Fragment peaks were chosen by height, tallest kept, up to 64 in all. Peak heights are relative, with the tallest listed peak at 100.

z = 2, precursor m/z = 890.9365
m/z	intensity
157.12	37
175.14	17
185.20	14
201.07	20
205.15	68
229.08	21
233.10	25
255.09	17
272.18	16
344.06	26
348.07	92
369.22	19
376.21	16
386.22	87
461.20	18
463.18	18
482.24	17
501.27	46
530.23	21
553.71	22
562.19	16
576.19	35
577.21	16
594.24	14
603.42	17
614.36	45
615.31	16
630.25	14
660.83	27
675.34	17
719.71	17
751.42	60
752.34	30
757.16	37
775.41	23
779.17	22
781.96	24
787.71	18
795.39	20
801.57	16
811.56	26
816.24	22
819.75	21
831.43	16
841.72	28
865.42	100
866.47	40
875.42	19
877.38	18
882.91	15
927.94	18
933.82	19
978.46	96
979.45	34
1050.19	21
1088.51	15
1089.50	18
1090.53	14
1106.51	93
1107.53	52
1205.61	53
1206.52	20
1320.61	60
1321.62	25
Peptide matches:
#1 TMDLDVQINHLDNPR	99%
Monoisotopic mass: 1779.8574 Da; Precursor error: +0.6 ppm; Measured neutral mass: 1779.858 Da
Ion assignments: 175.14 -> y1, 272.18 -> y2, 386.22 -> y3, 501.27 -> y4, 614.36 -> y5, 751.42 -> y6, 865.42 -> y7, 978.46 -> y8, 1106.51 -> y9, 553.71 -> y9^2+, 1205.61 -> y10, 603.42 -> y10^2+, 1320.61 -> y11, 660.83 -> y11^2+, 233.10 -> b2, 348.07 -> b3, 461.20 -> b4, 576.19 -> b5, 675.34 -> b6, 157.12 -> y1-18, 255.09 -> y2-17, 369.22 -> y3-17, 1088.51 -> y9-18, 1089.50 -> y9-17, 205.15 -> a2, 577.21 -> b5 isotope, 615.31 -> y5 isotope, 752.34 -> y6 isotope, 866.47 -> y7 isotope, 979.45 -> y8 isotope, 1090.53 -> y9-17 isotope, 1107.53 -> y9 isotope, 1206.52 -> y10 isotope, 1321.62 -> y11 isotope

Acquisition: Source organism: Trichodesmium erythraeum IMS101. Sample conditions: strain: IMS101. The sample was digested using trypsin. The instrument used was Orbitrap Fusion. Fragments were measured at unit resolution, so match them within 0.5 m/z.